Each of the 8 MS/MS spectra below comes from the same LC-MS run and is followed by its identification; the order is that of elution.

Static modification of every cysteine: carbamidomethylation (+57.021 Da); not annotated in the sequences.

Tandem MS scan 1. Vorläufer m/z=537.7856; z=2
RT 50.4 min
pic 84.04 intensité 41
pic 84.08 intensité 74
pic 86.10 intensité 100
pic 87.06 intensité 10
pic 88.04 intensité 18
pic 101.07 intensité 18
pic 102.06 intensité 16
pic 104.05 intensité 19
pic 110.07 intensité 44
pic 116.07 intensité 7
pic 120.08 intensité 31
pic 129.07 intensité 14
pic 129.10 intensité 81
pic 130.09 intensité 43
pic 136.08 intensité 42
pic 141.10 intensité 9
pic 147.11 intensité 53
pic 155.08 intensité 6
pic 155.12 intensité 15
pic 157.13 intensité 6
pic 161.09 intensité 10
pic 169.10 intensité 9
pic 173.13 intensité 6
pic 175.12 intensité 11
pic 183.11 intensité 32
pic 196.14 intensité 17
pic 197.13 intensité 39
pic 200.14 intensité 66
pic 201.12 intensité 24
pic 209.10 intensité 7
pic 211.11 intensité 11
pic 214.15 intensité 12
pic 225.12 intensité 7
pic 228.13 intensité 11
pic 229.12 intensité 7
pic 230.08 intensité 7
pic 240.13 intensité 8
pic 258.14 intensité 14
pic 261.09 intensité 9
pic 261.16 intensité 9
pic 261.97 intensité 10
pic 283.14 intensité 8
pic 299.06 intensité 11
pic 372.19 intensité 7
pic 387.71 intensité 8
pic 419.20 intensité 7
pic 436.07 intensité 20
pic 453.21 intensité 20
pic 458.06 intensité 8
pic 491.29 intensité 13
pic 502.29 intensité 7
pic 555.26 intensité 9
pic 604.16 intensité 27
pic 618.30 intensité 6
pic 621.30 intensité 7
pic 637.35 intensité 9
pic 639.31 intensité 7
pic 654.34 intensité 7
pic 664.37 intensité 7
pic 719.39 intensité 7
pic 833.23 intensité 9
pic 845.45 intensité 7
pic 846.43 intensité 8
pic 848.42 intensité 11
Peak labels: 147.11 is y1, 637.35 is y5, 387.71 is y6(2+), 845.45 is y7, 229.12 is b2, 129.10 is y1-H2O, 130.09 is y1-NH3, 258.14 is y2-H2O, 211.11 is b2-H2O, 419.20 is b4-H2O, 102.06 is a1, 201.12 is a2, 84.04 is imm(E-H2O), 84.08 is imm(K-NH3), 86.10 is imm(L/I), 110.07 is imm(H), 120.08 is imm(F)
Shortlist:
1) EVAHFTLEK isolated at M+1 | 98%
Mods: none | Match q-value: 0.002

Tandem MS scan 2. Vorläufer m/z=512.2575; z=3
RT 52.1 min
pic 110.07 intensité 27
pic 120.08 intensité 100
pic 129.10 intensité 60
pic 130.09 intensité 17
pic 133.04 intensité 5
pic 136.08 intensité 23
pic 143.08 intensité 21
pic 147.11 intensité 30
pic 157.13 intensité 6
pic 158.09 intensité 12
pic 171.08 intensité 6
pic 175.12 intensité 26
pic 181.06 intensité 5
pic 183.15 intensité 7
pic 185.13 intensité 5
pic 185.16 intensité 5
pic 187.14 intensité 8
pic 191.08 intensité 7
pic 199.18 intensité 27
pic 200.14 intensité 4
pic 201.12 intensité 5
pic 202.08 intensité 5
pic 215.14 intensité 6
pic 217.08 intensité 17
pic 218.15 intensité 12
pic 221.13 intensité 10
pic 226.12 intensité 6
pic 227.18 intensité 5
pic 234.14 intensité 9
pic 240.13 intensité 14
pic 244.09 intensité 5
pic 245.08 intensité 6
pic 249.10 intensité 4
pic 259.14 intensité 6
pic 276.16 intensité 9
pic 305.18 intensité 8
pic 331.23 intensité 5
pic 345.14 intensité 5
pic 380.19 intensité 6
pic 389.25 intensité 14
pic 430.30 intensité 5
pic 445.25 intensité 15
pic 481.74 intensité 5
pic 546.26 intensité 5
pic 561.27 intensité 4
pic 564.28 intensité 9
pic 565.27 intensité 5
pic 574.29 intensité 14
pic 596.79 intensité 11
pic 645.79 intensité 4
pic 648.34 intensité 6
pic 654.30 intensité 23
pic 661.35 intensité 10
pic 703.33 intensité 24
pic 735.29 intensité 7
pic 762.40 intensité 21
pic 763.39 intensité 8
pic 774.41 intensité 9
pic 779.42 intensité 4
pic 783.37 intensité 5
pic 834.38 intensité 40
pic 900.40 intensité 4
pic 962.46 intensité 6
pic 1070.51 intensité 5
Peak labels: 175.12 is y1, 445.25 is y4, 574.29 is y5, 703.33 is y6, 834.38 is y7, 962.46 is y8, 481.74 is y8(2+), 546.26 is y9(2+), 654.30 is y11(2+), 227.18 is b2, 158.09 is y1-NH3, 645.79 is y11-NH3(2+), 199.18 is a2
Shortlist:
1) LITDEKMEEGNVR isolated at M+1 | 99%
Mods: none | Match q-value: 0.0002

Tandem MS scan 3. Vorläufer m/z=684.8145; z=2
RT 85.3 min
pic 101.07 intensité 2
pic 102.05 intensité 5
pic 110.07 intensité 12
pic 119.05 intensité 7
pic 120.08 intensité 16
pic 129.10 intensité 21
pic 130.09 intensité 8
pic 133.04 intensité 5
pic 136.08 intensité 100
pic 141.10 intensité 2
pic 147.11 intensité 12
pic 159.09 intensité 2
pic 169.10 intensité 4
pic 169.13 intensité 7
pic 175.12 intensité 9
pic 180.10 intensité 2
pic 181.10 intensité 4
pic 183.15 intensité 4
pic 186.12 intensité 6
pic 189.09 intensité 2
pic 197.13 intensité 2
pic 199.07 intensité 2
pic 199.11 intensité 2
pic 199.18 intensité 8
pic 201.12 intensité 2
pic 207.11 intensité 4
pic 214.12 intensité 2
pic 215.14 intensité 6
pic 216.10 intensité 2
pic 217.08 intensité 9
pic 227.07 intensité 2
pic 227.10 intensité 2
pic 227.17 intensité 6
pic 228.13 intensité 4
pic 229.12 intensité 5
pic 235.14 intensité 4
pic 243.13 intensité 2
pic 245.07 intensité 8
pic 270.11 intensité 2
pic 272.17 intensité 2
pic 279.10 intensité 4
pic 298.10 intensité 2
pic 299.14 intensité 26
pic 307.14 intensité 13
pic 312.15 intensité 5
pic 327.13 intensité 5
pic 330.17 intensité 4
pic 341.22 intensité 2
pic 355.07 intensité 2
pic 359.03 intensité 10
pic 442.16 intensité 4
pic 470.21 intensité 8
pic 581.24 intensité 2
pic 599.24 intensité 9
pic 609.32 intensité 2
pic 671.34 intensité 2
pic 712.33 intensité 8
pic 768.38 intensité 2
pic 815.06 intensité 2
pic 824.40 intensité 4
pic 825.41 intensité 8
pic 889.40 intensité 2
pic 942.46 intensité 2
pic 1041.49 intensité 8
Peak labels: 147.11 is y1, 307.14 is y2, 470.21 is y3, 599.24 is y4, 712.33 is y5, 825.41 is y6, 1041.49 is y8, 327.13 is b2, 442.16 is b3, 129.10 is y1-H2O, 130.09 is y1-NH3, 581.24 is y4-H2O, 299.14 is a2, 189.09 is int(DT-CO), 197.13 is int(TL-H2O), 199.07 is int(DT-H2O), 199.18 is int(LI-CO), 215.14 is int(TL), 217.08 is int(DT), 227.17 is int(LI), 243.13 is int(IE), 279.10 is int(YD), 312.15 is int(DTL-H2O), 330.17 is int(DTL), 102.05 is imm(E), 133.04 is imm(C(cam)), 136.08 is imm(Y)
Shortlist:
1) YYDTLIEYCK isolated at M+1 | 99%
Mods: only the fixed ones | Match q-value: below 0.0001

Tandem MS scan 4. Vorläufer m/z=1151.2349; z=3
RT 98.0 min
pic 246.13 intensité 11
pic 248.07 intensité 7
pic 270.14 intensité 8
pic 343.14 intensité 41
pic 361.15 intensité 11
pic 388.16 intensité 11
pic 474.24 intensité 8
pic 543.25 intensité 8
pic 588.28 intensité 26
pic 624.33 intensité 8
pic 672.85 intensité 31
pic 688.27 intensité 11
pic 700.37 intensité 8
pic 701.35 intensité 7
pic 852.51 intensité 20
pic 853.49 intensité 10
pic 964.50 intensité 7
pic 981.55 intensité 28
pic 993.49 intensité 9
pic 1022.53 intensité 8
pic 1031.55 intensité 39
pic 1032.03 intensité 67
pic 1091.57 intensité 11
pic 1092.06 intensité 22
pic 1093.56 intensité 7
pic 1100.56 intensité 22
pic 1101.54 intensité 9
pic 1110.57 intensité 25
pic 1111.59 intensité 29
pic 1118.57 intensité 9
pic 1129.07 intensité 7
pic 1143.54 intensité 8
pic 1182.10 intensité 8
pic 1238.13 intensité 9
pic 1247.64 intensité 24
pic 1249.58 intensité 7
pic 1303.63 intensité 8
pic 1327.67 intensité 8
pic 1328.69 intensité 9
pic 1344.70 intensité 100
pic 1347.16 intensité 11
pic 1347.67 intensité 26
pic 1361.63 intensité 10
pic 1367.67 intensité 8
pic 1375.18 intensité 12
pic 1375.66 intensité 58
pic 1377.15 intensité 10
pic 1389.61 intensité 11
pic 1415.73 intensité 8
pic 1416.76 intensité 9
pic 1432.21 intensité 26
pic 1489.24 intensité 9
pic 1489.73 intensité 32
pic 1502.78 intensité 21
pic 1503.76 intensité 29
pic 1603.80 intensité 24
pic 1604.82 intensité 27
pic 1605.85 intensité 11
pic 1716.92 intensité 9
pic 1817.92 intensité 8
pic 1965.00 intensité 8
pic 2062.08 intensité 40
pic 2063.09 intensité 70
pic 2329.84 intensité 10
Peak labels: 852.51 is y7, 981.55 is y8, 1110.57 is y9, 1247.64 is y10, 624.33 is y10(2+), 1344.70 is y11, 672.85 is y11(2+), 1415.73 is y12, 1502.78 is y13, 1603.80 is y14, 1716.92 is y15, 1817.92 is y16, 1965.00 is y17, 2062.08 is y18, 1031.55 is y18(2+), 1303.63 is y22(2+), 1347.16 is y23(2+), 1375.66 is y24(2+), 1432.21 is y25(2+), 1489.24 is y26(2+), 361.15 is b3, 474.24 is b4, 588.28 is b5, 701.35 is b6, 1389.61 is b12, 1093.56 is y9-NH3, 1327.67 is y11-NH3, 1022.53 is y18-H2O(2+), 1091.57 is y19-NH3(2+), 343.14 is b3-H2O, 248.07 is int(SC), 388.16 is int(CLN), 1347.67 is y23(2+) iso1, 2063.09 is y18 iso1
Shortlist:
1) ISCLNLGSN[Deamidated]EYHPFTLTSAPHEENLSLHIR isolated at M+1 | 90%
Mods: deamidation on N9

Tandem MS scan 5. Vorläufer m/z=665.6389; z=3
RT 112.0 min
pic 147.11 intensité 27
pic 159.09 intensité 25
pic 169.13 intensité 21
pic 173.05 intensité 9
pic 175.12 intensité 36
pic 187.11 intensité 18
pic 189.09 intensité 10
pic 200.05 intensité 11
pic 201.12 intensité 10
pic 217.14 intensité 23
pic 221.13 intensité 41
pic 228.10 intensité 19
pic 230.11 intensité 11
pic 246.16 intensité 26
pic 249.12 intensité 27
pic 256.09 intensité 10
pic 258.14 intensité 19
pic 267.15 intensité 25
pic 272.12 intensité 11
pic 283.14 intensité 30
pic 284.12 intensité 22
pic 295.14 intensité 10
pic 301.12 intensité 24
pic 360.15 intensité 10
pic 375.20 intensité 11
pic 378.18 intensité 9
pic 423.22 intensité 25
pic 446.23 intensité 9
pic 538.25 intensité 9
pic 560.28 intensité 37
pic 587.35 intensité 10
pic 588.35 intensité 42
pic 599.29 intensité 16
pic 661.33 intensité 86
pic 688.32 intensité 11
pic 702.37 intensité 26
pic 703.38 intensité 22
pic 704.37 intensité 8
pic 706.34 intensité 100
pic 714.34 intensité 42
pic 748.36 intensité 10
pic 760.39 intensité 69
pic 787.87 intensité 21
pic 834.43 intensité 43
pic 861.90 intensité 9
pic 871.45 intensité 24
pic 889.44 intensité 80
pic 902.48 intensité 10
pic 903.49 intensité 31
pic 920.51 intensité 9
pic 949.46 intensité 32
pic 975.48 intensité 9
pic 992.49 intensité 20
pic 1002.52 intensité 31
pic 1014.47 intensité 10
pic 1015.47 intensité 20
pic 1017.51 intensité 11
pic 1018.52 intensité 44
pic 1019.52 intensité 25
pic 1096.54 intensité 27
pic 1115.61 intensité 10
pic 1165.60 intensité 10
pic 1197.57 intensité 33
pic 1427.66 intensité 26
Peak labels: 147.11 is y1, 423.22 is y3, 538.25 is y4, 706.34 is y6, 834.43 is y7, 949.46 is y8, 1096.54 is y9, 1197.57 is y10, 599.29 is y10(2+), 1427.66 is y12, 714.34 is y12(2+), 787.87 is y13(2+), 173.05 is b2, 258.14 is y2-H2O, 688.32 is y6-H2O, 256.09 is b3-H2O, 284.12 is int(PAD)
Shortlist:
1) GN[Deamidated]TFFTETFDKPADFEK | 90%
Mods: deamidation on N2

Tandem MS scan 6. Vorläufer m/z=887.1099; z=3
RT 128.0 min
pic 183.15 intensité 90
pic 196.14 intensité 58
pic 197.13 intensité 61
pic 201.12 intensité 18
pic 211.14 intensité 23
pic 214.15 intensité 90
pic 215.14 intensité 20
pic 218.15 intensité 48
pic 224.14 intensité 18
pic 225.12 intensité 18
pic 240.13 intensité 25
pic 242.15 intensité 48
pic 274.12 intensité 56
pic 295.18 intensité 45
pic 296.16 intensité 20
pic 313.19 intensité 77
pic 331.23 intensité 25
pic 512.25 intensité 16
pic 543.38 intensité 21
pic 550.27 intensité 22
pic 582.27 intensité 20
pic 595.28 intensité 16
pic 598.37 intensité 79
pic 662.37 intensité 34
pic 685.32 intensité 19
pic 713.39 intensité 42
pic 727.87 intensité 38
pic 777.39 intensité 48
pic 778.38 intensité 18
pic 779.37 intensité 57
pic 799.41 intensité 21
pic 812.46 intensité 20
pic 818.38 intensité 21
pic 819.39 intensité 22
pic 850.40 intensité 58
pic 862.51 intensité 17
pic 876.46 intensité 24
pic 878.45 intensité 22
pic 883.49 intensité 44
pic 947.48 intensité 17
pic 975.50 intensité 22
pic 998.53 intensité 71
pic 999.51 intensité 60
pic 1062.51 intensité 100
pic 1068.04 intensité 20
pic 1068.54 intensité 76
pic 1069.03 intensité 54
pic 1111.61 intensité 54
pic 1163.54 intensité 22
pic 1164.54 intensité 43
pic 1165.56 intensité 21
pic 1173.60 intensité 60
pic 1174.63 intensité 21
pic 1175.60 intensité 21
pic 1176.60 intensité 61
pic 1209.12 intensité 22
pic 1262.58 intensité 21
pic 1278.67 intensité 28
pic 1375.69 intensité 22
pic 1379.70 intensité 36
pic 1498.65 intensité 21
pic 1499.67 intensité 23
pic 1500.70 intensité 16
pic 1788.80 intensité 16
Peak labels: 662.37 is y6, 777.39 is y7, 876.46 is y8, 947.48 is y9, 1062.51 is y10, 1175.60 is y11, 779.37 is b7, 850.40 is b8, 685.32 is b12(2+), 713.39 is y7-CH4SO, 812.46 is y8-CH4SO, 883.49 is y9-CH4SO, 1111.61 is y11-CH4SO, 225.12 is b2-H2O, 215.14 is a2
Shortlist:
1) IENHEGVAKFDEILDAVDGIM[Oxidation]VAR isolated at M+2 | 90%
Mods: oxidation on M21 | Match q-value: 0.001

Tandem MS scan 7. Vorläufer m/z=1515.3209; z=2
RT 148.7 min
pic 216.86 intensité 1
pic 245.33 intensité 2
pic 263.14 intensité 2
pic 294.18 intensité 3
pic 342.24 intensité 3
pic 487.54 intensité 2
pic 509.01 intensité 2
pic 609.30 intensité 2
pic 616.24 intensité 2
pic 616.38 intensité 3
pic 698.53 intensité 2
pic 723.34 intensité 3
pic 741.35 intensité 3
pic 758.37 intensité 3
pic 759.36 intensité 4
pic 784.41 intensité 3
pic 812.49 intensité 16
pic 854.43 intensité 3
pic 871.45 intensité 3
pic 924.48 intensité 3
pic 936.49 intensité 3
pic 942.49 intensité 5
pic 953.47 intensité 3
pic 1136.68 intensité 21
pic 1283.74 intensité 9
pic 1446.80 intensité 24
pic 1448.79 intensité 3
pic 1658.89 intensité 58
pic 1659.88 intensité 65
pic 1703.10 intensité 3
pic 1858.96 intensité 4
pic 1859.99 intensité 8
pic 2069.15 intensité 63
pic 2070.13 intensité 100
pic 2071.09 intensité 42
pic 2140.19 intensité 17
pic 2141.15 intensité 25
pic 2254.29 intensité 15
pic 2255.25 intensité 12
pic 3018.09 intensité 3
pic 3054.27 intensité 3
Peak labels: 616.38 is y5, 812.49 is y7, 1136.68 is y10, 1283.74 is y11, 1446.80 is y12, 1658.89 is y14, 2069.15 is y18, 2140.19 is y19, 758.37 is b8-H2O, 759.36 is b8-NH3, 871.45 is b9-H2O, 942.49 is b10-H2O, 1659.88 is y14 iso1
Shortlist:
1) TTSATNSLLAPITVPDYFPNLPVLTINR isolated at M+1 | 90%
Mods: none | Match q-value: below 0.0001

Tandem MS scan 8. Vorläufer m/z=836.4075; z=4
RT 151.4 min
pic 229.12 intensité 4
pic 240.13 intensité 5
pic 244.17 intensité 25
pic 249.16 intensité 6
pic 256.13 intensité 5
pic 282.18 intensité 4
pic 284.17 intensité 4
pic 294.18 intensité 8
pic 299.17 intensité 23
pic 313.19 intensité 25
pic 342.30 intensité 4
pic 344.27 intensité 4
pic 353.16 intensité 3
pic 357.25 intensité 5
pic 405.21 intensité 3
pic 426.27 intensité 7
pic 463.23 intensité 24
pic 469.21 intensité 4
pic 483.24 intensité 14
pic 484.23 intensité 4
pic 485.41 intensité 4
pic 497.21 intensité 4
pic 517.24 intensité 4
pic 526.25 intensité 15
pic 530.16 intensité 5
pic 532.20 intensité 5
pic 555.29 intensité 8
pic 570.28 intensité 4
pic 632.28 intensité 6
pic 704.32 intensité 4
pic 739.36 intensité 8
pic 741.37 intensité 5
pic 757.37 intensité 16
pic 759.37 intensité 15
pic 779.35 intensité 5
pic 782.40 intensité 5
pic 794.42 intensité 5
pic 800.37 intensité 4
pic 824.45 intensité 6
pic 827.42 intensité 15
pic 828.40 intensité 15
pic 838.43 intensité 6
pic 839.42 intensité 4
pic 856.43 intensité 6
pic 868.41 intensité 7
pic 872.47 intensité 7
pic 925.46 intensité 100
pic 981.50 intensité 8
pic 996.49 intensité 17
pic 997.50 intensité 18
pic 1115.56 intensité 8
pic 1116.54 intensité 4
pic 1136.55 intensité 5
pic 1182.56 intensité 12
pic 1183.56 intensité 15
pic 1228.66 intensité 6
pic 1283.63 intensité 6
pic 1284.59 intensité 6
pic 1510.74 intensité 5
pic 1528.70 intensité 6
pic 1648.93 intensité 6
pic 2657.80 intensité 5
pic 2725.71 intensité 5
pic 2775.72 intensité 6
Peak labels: 294.18 is y2, 555.29 is y4, 741.37 is y5, 828.40 is y6, 925.46 is y7, 463.23 is y7(2+), 996.49 is y8, 1182.56 is y10, 1283.63 is y11, 313.19 is b3, 426.27 is b4, 757.37 is b7, 856.43 is b8, 868.41 is y15-H2O(2+), 1284.59 is y22-NH3(2+), 739.36 is b7-H2O, 838.43 is b8-H2O, 839.42 is b8-NH3, 229.12 is int(ID), 256.13 is int(SPA), 405.21 is int(QYL), 483.24 is int(PAWQ), 632.28 is int(PSWNF), 779.35 is int(PSWNFF), 997.50 is y8 iso1, 1183.56 is y10 iso1
Shortlist:
1) VNVIESDVSPAWQYLIDETGEAPSWNFFK isolated at M+1 | 90%
Mods: none | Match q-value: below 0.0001

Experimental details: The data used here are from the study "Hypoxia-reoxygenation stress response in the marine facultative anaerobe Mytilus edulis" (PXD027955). The sample material stems from Mytilus edulis. Recorded for this sample: material: digestive gland mitochondria; extract: phosphoprotein enrichment; treatment: hypoxia-reoxygenation (10 min anoxia, 15 min reoxygenation). Proteins were digested with trypsin. Source instrument: Q Exactive.